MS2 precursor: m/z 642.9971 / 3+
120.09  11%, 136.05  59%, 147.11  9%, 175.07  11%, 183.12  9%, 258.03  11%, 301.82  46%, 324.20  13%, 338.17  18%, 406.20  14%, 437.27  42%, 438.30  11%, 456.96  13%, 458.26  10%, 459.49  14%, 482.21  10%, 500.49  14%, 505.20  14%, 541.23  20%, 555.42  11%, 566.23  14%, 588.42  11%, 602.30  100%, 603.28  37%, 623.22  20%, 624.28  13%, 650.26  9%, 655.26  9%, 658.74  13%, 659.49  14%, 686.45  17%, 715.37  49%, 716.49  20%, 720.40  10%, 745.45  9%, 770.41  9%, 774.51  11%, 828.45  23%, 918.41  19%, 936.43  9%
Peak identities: 175.07 (y1), 505.20 (y4), 602.30 (y5), 301.82 (y5²⁺), 715.37 (y6), 828.45 (y7), 338.17 (b3), 437.27 (b4), 720.40 (b7), 936.43 (b9), 918.41 (b9-H2O), 541.23 (b10-H2O²⁺), 136.05 (imm. Y), 438.30 (b4 iso1), 603.28 (y5 iso1), 716.49 (y6 iso1)
Interpretation: SHLVPGEESYILPC(+57.02)IGR
Match confidence: toss-up
Competing matches: SHLVPGEESYILPC(+57.02)LGR - toss-up
Observed mass: 1925.969 Da

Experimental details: The study's record names Rhizobium sp. Leaf68 and Sphingomonas sp. Leaf257. Protein digestion was performed with trypsin. Instrument: Orbitrap Fusion (fragmentation by HCD). Low-resolution MS/MS; allow 0.5 m/z on fragment masses.